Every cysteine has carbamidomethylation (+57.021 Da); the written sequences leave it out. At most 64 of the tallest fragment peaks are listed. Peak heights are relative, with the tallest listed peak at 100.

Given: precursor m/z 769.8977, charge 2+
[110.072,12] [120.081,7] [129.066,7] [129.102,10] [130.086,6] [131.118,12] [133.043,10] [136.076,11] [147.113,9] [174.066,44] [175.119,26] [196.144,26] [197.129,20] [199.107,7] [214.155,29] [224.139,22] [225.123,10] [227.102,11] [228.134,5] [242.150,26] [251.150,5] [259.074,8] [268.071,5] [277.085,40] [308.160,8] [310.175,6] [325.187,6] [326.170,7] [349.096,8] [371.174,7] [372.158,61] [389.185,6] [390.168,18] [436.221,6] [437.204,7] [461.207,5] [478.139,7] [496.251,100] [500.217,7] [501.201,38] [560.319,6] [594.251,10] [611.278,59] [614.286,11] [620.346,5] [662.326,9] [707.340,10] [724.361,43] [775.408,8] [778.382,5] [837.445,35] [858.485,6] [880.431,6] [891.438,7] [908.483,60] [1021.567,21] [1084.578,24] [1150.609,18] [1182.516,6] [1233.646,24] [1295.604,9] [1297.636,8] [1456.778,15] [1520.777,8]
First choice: QLM[Oxidation]ELAIIN[Deamidated]GTYR 99%
Calculated monoisotopic mass: 1537.7810 Da | Precursor error: -0.1 ppm | Bond coverage: 9 of 12 | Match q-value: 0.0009 | Precursor neutral mass: 1537.781 Da
Peak labels: 496.25 y4 | 372.16 b3-NH3 | 908.48 y8 | 611.28 y5 | 724.36 y6 | 277.09 internal M[Oxidation]E | 501.20 b4-NH3 | 837.45 y7 | 214.16 a2 | 242.15 b2 | 175.12 y1 | 1233.65 y11-CH4SO | 224.14 b2-H2O | 1021.57 y9 | 1150.61 y10 | 390.17 internal LM[Oxidation]E | 136.08 immonium Y | 614.29 b5-NH3 | 225.12 b2-NH3 | 707.34 y6-NH3 | 594.25 y5-NH3 | 259.07 internal M[Oxidation]E-H2O | 1297.64 y11 | 500.22 b4-H2O | 371.17 b3-H2O | 325.19 b3-CH4SO | 389.19 b3 | 461.21 internal M[Oxidation]ELA

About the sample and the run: The study's record names Spodoptera frugiperda and Trichoplusia ni. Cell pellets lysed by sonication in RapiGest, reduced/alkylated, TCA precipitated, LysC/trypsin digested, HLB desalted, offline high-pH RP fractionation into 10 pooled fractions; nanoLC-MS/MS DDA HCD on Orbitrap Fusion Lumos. Sample details: strain: Sf21; material: cells; extract: tryptic peptides, high pH reversed-phase prefractionated; method: MaxQuant Andromeda peak list, HCD FTMS. Digestion of the proteins employed trypsin. These are deconvoluted peaks, so an ion of higher charge, the precursor included, can appear at its 1+ m/z.